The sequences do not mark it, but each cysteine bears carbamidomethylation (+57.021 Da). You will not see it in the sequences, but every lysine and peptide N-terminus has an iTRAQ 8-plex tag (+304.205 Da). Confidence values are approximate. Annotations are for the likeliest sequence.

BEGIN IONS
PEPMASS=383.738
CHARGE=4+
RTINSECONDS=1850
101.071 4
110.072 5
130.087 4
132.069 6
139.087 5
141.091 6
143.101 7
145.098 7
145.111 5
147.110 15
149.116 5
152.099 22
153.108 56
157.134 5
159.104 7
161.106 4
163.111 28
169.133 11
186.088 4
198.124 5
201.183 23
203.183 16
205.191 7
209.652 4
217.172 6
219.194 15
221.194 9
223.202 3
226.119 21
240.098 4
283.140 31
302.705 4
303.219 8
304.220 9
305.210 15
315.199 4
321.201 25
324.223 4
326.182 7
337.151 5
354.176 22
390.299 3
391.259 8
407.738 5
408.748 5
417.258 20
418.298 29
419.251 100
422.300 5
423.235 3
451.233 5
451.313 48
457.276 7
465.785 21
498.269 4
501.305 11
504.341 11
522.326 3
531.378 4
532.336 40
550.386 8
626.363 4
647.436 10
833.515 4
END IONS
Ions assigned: y1 +K (451.313), y2 +V (550.386), y3 +P (647.436), y3++ (324.223), b1 +N (419.251), b2 +I (532.336), a1 (391.259), a2 (504.341), int GAP (226.119), int PQG (283.140), int PQGA (354.176), Q immonium (101.071), whole tag (305.210)
Possible identities:
#1 NIPQGAPVK (confidence 0.98)
Calculated monoisotopic mass: 1530.9343 Da; Matched intensity: 40%; Bond coverage: 5 of 8; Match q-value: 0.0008; Observed mass: 1530.923 Da

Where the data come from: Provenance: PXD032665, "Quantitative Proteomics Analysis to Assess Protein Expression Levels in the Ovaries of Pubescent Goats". Biological source: Capra hircus. The proteins underwent trypsin digestion. Mass spectrometer: Q Exactive HF.